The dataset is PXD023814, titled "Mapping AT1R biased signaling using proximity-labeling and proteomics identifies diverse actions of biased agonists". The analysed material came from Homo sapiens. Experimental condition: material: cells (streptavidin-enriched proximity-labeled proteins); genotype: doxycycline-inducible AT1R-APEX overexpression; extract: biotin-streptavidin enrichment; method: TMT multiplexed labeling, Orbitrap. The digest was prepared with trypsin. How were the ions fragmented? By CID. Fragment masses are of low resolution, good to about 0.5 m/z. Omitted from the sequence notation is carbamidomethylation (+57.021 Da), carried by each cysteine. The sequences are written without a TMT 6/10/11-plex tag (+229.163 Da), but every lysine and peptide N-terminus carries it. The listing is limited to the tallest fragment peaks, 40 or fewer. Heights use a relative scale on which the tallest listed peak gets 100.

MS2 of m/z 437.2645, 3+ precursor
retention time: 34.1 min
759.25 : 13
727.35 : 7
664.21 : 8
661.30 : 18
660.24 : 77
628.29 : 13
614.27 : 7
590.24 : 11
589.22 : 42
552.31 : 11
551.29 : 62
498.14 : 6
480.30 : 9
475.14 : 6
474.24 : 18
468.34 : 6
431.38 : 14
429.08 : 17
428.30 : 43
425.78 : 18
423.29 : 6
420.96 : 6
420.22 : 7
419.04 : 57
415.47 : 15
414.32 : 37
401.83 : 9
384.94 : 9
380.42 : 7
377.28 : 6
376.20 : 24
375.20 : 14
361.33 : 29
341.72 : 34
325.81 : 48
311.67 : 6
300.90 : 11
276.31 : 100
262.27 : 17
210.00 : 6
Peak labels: y3 +SLR = 375.20; y4 +V = 474.24; y5 +D = 589.22; y6 +A = 660.24; y7 +V = 759.25; y7(2+) = 380.42; b2 +AL = 414.32; b3 +H = 551.29; b3(2+) = 276.31; b4(2+) +V = 325.81; b5(2+) +A = 361.33; b6(2+) +D = 419.04; b7(2+) +V = 468.34; prec-H2O(3+) = 431.38; y4 13C = 475.14; b3 13C = 552.31; y5 13C = 590.24; y6 13C = 661.30
Leading candidate: ALHVADVSLR (confident)
Modified residues: only the fixed ones; Elemental formula: C55[13C]4H101N16[15N]O16; Monoisotopic mass: 1308.7717 Da; Mass error: -0.0 ppm; Intensity explained: 67%; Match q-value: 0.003; Source protein: Acetyl-CoA carboxylase 1 (ACACA, Q13085); Protein positions: 636-645; Specificity: one end was not made by the enzyme